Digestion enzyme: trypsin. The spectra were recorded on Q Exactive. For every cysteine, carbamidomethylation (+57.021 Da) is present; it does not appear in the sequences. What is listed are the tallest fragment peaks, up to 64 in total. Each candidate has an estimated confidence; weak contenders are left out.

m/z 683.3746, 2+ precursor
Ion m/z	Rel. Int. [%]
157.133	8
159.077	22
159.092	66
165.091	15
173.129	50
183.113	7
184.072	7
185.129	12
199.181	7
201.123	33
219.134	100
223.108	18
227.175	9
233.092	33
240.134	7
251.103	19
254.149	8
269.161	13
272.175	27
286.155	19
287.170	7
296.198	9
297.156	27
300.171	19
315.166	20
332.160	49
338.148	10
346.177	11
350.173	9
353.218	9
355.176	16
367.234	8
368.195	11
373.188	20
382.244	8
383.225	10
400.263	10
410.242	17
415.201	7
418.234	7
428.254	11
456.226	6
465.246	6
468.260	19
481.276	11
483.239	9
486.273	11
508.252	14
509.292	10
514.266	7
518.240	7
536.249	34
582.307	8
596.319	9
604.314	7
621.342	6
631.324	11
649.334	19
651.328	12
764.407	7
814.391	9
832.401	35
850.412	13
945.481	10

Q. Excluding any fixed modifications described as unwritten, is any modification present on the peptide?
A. No, there is none to report.

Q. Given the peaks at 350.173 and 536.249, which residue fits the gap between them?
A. The residue matching the gap of 186.076 is tryptophan (W), residue mass 186.079.

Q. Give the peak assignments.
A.
219.134	y2
251.103	b2
350.173	b3
536.249	b4
649.334	b5
850.412	b8
201.123	y2-H2O
233.092	b2-H2O
332.160	b3-H2O
518.240	b4-H2O
631.324	b5-H2O
832.401	b8-H2O
945.481	b9-H2O
223.108	a2
508.252	a4
621.342	a5
157.133	internal-LA-CO
159.077	internal-AS
185.129	internal-LA
199.181	internal-IL-CO
227.175	internal-IL
272.175	internal-WI-CO
286.155	internal-VW
300.171	internal-WI
315.166	internal-IGGS
355.176	internal-SVW-H2O
373.188	internal-SVW
486.273	internal-SVWI
159.092	imm. W

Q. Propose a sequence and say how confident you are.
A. YSVWIGGSILASL
Posterior probability: 0.99

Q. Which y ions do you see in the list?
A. y2.

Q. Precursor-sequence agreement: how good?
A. m/z calculated: 683.3743. Resulting error: +0.5 ppm.